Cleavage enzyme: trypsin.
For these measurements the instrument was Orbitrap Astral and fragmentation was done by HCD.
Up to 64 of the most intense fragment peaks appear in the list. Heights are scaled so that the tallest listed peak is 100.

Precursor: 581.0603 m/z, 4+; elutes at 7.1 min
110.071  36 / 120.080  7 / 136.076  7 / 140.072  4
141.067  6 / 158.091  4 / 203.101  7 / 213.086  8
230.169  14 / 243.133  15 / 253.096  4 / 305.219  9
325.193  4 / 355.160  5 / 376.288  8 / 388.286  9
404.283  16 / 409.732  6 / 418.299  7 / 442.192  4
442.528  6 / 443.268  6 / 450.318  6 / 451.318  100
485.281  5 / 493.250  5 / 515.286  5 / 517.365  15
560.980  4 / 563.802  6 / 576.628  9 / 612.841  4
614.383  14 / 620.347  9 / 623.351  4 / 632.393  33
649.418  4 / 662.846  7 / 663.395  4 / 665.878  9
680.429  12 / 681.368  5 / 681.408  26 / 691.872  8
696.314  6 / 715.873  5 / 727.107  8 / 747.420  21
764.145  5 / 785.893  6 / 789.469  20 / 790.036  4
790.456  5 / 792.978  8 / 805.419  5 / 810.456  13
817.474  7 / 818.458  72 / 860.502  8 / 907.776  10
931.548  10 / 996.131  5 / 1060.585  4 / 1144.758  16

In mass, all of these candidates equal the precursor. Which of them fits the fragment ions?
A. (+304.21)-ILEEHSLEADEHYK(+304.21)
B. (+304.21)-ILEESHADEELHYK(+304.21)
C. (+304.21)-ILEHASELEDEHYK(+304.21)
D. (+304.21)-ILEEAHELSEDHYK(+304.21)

D - (+304.21)-ILEEAHELSEDHYK(+304.21). b and y ions matched to peaks: 5 for A, 5 for B, 4 for C and 9 for D.

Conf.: very high, 99%
Annotated peaks: 110.07 Imm-H, 136.08 Imm-Y, 418.30 b1, 451.32 y1, 563.80 b7++, 614.38 y2, 620.35 b8++, 662.85 y8++, 785.89 b11++, 789.47 b4, 860.50 b5